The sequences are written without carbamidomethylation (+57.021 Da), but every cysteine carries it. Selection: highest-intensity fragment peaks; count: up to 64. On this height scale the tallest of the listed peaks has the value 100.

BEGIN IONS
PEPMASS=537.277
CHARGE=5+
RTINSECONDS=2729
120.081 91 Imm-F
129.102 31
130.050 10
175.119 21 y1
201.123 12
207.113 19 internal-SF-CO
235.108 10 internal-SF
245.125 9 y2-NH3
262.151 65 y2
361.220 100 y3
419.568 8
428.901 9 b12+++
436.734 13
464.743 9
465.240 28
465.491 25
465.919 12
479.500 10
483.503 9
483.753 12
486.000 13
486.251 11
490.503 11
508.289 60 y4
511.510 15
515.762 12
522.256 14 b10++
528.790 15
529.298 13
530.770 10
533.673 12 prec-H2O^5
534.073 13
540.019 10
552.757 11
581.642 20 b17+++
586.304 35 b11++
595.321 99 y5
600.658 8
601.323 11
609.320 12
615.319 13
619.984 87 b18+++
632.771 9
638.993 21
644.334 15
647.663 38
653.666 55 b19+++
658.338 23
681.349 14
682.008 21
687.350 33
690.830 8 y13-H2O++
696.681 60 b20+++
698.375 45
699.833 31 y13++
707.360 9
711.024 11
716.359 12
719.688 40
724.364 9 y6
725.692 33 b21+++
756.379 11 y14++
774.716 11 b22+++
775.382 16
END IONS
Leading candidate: DTRPAGRSAMKLGSRGTDTESFVSR
ID confidence: 0.90
Chemical formula: C109H184N38O39S
Taxon: Trichoplusia ni
Precursor neutral mass: 2681.349 Da
Peptide ends: one end was not made by the enzyme
Order not fixed by the main ion series: D1-M10, G13-T17

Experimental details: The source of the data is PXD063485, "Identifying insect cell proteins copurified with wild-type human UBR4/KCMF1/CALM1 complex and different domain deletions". The sample is from Trichoplusia ni. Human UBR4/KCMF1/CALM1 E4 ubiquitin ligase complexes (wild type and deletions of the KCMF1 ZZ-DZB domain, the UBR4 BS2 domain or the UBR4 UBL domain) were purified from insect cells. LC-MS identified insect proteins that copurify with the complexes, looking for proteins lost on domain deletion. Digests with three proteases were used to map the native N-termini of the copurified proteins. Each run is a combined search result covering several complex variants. Sample details: strain: High Five cells; material: purified recombinant human UBR4/KCMF1/CALM1 complex with copurified insect proteins; extract: HisTrap affinity and size-exclusion purification. The peptides come from proteins digested with Asp-N. Precursors were fragmented using HCD; instrument: Orbitrap Exploris 480.